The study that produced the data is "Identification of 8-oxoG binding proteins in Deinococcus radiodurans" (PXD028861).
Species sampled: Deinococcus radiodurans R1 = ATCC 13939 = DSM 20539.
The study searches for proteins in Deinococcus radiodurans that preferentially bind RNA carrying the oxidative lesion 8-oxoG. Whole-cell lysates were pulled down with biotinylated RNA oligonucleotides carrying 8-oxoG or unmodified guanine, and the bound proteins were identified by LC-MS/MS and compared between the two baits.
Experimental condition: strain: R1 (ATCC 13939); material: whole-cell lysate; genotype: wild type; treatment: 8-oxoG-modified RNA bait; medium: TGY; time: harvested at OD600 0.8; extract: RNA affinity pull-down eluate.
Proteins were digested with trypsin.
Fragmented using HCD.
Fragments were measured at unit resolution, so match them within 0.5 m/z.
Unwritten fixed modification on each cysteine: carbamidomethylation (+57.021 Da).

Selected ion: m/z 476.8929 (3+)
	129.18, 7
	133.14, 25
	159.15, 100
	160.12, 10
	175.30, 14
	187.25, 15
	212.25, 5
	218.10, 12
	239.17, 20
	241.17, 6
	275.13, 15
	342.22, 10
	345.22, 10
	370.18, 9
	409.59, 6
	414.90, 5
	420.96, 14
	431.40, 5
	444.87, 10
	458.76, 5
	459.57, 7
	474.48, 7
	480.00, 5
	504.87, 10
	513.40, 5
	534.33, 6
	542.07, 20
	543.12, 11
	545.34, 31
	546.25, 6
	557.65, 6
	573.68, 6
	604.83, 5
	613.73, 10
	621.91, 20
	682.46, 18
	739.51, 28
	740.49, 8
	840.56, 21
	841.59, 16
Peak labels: y1 +R = 175.30, y3 +AV = 345.22, y4 +E = 474.48, y5 +A = 545.34, y6 +H = 682.46, y7 +G = 739.51, y7^2 = 370.18, y8 +T = 840.56, y8^2 = 420.96, y10^2 +GQ = 513.40, y11^2 +G = 542.07, y12^2 +C = 621.91, b2 +SV = 187.25, a2 = 159.15, y5 M+1 = 546.25, y7 M+1 = 740.49
Sequence: SVCGGQTGHAEAVR
Estimated probability: 0.99
Next best: nothing close
Modified residues: only the fixed ones | Monoisotopic mass: 1427.6576 Da | Error: -0.5 ppm | Intensity explained: 59% | Bonds covered: 10 of 13 | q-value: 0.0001 | Precursor neutral mass: 1427.657 Da